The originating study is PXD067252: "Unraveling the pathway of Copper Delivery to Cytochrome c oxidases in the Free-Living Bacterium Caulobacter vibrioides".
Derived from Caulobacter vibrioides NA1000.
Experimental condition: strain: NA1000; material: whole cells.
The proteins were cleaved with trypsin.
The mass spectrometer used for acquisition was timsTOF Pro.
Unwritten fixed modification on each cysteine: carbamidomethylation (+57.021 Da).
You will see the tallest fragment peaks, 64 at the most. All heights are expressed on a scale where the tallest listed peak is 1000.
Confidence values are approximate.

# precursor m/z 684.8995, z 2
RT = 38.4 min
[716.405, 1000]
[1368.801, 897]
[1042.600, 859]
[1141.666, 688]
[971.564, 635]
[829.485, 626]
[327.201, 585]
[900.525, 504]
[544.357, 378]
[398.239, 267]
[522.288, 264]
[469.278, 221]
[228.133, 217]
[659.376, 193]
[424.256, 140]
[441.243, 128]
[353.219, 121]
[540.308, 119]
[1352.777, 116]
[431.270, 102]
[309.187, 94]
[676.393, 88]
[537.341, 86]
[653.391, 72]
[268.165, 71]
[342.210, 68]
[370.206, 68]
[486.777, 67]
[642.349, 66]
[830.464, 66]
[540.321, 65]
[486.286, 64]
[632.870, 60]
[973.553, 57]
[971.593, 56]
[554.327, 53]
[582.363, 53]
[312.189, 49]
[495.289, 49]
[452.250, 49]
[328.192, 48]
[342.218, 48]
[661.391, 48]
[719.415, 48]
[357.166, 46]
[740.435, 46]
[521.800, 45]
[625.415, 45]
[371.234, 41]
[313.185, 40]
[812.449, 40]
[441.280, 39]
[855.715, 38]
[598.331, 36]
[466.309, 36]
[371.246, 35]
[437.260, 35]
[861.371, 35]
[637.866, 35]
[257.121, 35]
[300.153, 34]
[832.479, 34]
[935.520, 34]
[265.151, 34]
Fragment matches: 716.405 is y7, 1368.801 is p, 1042.600 is y11, 1141.666 is y12, 971.564 is y10, 829.485 is y8, 327.201 is b3, 900.525 is y9, 544.357 is y5, 398.239 is b4, 469.278 is b5, 228.133 is b2, 659.376 is y6, 540.308 is b6, 431.270 is y4, 309.187 is b3-H2O, 676.393 is p-NH3(2+), 653.391 is b7, 642.349 is y6-NH3, 486.286 is y10(2+), 452.250 is b5-NH3, 521.800 is y11(2+), 313.185 is VAAA internal, 812.449 is y8-NH3, 441.280 is a5
Putative IDs:
#1 NLVAAALGDLKAGR, probability 0.99
Modifications: none
Calculated monoisotopic mass: 1367.7885 Da
Error: -3.0 ppm
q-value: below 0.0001
Species: Caulobacter vibrioides
Observed mass: 1367.784 Da